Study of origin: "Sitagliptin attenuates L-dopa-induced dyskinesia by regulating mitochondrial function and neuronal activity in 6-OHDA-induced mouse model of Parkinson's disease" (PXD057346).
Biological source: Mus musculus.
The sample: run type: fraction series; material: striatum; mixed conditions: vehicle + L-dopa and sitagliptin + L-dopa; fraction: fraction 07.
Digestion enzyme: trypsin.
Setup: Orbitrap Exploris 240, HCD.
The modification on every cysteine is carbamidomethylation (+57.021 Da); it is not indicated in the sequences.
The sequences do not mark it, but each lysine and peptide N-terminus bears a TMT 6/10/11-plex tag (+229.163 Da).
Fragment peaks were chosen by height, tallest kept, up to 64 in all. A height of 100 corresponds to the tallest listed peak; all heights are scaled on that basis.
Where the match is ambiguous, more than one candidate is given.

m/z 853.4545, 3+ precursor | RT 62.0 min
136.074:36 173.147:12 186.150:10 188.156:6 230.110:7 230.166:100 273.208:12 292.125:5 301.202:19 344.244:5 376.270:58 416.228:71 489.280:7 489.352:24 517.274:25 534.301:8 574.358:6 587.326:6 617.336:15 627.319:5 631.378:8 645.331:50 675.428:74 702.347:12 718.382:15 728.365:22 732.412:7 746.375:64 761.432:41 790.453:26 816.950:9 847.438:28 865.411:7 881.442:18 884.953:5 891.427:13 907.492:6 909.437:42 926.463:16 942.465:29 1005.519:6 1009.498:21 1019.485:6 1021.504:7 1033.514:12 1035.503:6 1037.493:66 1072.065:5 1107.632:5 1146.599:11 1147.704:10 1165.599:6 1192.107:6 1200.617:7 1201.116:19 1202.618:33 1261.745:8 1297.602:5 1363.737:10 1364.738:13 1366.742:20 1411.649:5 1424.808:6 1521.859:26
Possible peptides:
1. ADTQTYQPYNKDWIK	high, 99%
Precursor error: -14.4 ppm
Intensity explained: 82%
Bond coverage: 14 of 14
Protein: Enhancer of rudimentary homolog (Erh, P84089)
Position in protein: 74-88
Neutral mass: 2557.342 Da
Marked peaks: {"136.074": "imm Y", "230.110": "internal TQ", "230.166": "whole tag", "273.208": "a1", "292.125": "internal YQ", "301.202": "b1", "376.270": "y1", "416.228": "b2", "489.280": "a3", "489.352": "y2", "517.274": "b3", "574.358": "y5++", "587.326": "internal NKD", "617.336": "a4", "627.319": "b4-H2O", "631.378": "y6++", "645.331": "b4", "675.428": "y3", "718.382": "a5", "728.365": "b5-H2O", "732.412": "internal PYNK", "746.375": "b5", "761.432": "y8++", "790.453": "y4", "816.950": "y9-NH3++", "847.438": "internal PYNKD", "881.442": "a6", "884.953": "b11++", "891.427": "b6-H2O", "909.437": "b6", "942.465": "b12++", "1009.498": "a7", "1019.485": "b7-H2O", "1033.514": "internal PYNKDW", "1035.503": "b13++", "1037.493": "b7", "1072.065": "y13++", "1147.704": "y5", "1261.745": "y6", "1297.602": "b9", "1411.649": "b10", "1424.808": "y7", "1521.859": "y8"}